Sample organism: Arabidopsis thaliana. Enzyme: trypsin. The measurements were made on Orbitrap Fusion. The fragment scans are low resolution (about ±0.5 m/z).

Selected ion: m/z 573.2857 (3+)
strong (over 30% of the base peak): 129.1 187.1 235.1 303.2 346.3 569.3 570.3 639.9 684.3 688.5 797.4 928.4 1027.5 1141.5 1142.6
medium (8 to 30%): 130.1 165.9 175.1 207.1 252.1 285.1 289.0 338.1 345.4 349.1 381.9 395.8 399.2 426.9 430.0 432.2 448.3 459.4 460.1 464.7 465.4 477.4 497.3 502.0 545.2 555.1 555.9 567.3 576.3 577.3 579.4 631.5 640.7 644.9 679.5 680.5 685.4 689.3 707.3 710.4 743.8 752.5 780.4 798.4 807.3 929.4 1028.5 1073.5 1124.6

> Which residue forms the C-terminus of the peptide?
That is arginine (R).

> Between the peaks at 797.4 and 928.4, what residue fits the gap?
The gap comes to 131.0. The residue that fits is methionine (M), residue mass 131.0.

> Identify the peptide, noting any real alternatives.
DVKPHNVMIDHEQR - almost certain, 99%

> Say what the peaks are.
175.1: y1, 187.1: a2, 285.1: y2-H2O or y4^2+, 303.2: y2, 346.3: b6^2+, 395.8: b7^2+, 399.2: y6^2+, 432.2: y3, 464.7: y7^2+, 569.3: y4, 570.3: y4 isotope, 639.9: y10^2+, 679.5: y11-H2O^2+, 684.3: y5, 685.4: y5 isotope, 688.5: y11^2+, 752.5: y12^2+, 797.4: y6, 798.4: y6 isotope, 928.4: y7, 929.4: y7 isotope, 1027.5: y8, 1028.5: y8 isotope, 1141.5: y9, 1142.6: y9 isotope

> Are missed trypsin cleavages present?
None were missed.

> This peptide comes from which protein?
Casein kinase II subunit alpha-4, chloroplastic (CKA4, O64816), residues 249 to 262; it is shared, with other genes numbering 1.

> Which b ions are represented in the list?
b6 and b7.

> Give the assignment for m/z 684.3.
m/z 684.3 is y5: the last 5 residues (DHEQR), charge 1+.